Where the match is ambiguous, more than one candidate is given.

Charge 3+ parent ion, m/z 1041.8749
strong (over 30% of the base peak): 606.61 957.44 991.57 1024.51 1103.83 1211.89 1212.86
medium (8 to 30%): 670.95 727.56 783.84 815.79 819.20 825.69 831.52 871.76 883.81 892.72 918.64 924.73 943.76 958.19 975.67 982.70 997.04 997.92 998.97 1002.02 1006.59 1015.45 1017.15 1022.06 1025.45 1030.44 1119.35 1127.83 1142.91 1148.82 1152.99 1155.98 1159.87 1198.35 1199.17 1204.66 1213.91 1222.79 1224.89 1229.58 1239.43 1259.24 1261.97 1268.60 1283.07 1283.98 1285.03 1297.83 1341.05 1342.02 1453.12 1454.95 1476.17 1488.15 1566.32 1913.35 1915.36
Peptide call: DIVQSHLFQTIGLLAM[Oxidation]EPPVSLEGEDIR
How sure: high, 90%
Modified residues: oxidation on M16
Formula: C138H223N35O45S
Theoretical neutral mass: 3122.5958 Da
Matched intensity: 41%
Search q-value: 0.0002
Peak identities: y11++ 606.61; b14++ 783.84; b15++ 819.20; y7+ 831.52; b16-H2O++ 883.81; b16++ 892.72; y8+ 918.64; b17++ 957.44; b20++ 1103.83; y11+ 1211.89; y11+ isotope 1212.86; y22++ 1222.79; b23++ 1268.60; y12+ 1341.05; y12+ isotope 1342.02; b13+ 1453.12; y13+ 1488.15; b14+ 1566.32; b17+ 1913.35

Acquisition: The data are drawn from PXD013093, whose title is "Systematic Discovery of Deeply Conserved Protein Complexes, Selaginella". This one is from Selaginella moellendorffii. Conditions of this sample: run type: fraction series; material: green tissue; extract: native protein extract, size exclusion chromatography; fraction: SEC fraction 12. Digestion protease: trypsin. The mass spectrometer used for acquisition was Orbitrap Fusion Lumos. Low-resolution MS/MS; allow 0.5 m/z on fragment masses.